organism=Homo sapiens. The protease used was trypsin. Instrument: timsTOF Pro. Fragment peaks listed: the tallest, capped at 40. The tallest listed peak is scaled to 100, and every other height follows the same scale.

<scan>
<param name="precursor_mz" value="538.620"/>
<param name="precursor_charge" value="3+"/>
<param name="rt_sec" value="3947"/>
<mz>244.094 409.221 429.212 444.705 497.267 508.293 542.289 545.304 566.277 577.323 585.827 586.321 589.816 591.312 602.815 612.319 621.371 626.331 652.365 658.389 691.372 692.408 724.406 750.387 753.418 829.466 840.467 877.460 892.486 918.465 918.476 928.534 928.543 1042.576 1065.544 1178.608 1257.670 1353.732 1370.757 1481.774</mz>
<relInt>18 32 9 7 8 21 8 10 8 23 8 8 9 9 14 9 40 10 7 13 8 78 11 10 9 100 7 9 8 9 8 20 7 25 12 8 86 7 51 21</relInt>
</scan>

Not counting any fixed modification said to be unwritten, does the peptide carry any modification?
Modifications to report: none.

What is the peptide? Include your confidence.
DQLSQNVHALVSFR - 99%

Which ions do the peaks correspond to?
244.094 (b2); 409.221 (y3); 429.212 (internal-SQNV); 508.293 (y4); 585.827 (y10^2+); 621.371 (y5); 692.408 (y6); 829.466 (y7); 928.534 (y8); 1042.576 (y9); 1257.670 (y11); 1353.732 (y12-NH3); 1370.757 (y12); 1481.774 (y13-NH3)

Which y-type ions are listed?
y3, y4, y5, y6, y7, y8, y9, y10, y11 and y12.